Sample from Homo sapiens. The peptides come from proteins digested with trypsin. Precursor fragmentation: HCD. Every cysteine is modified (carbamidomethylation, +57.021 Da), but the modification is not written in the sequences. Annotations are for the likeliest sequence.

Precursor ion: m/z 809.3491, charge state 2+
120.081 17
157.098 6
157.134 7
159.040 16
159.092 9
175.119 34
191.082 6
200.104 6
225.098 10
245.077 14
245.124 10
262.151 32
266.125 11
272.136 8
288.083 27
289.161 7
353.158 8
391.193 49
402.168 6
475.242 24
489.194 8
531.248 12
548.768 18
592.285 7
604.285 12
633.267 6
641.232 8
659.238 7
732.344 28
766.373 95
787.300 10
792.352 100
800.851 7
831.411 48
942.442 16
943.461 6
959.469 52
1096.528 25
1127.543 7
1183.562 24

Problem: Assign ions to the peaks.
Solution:
- 120.081: imm. F
- 159.040: b1
- 159.092: imm. W
- 175.119: y1
- 225.098: internal SH
- 266.125: internal HQ
- 272.136: y2-NH3
- 288.083: b2
- 289.161: y2
- 353.158: internal SHQ
- 475.242: y3
- 548.768: y8^2
- 592.285: y9^2
- 604.285: y4
- 641.232: b5-H2O
- 659.238: b5
- 732.344: y5
- 787.300: b6
- 831.411: y6
- 942.442: y7-NH3
- 959.469: y7
- 1096.528: y8
- 1183.562: y9

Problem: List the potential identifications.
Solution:
* (+43.01)-DEFSHQVQEWNR 90%

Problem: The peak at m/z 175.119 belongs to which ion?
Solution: The peak at m/z 175.119 is assigned to y1, which represents the last residue (R), charge 1+.

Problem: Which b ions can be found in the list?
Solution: b1, b2, b5 and b6.

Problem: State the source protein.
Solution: Transcription elongation factor SPT6 (SUPT6H, Q7KZ85), residues 696 to 707.

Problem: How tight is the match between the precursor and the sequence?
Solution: The theoretical m/z is 809.3557, which gives an error of -8.1 ppm.